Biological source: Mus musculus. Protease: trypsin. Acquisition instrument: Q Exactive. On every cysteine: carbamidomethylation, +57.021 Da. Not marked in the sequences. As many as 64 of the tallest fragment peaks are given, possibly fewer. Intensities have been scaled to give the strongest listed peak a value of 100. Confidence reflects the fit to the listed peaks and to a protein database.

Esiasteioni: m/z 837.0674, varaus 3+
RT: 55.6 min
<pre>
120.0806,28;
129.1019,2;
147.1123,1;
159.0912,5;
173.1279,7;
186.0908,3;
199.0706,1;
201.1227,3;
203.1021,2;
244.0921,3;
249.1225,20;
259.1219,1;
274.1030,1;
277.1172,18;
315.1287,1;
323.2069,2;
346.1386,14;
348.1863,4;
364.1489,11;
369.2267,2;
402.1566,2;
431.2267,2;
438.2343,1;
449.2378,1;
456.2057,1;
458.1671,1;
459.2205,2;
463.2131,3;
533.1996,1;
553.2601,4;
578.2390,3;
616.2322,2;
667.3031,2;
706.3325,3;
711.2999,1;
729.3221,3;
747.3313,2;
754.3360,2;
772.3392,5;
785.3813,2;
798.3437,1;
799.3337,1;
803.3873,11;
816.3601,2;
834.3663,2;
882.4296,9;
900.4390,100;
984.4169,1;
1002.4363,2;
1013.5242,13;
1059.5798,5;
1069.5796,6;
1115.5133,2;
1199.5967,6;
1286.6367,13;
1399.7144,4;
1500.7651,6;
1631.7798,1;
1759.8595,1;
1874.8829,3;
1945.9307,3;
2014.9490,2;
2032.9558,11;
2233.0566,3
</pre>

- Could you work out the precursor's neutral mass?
  2508.180 Da; that is (m/z − 1.00728) times 3.

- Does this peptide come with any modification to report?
  No modifications to list.

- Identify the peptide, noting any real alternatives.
  FESISADQMTLSWLPPKDDGGSK
Match confidence: 0.99

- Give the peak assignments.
  immonium F 120.0806 | y1-H2O 129.1019 | y1 147.1123 | immonium W 159.0912 | int. SI-CO 173.1279 | int. SI 201.1227 | int. DQ 244.0921 | a2 249.1225 | int. SAD 274.1030 | b2 277.1172 | int. ADQ 315.1287 | int. PPK 323.2069 | b3-H2O 346.1386 | y4 348.1863 | b3 364.1489 | int. PPKD 438.2343 | int. PKDD 456.2057 | b4-H2O 459.2205 | y5 463.2131 | int. PPKDD 553.2601 | y6 578.2390 | y7 706.3325 | y8-H2O 785.3813 | y8 803.3873 | y9-H2O 882.4296 | y9 900.4390 | y10 1013.5242 | y11 1199.5967 | y12 1286.6367 | y13 1399.7144 | y14 1500.7651 | y16 1759.8595 | y17 1874.8829 | y18 1945.9307 | y19-H2O 2014.9490 | y19 2032.9558 | y21 2233.0566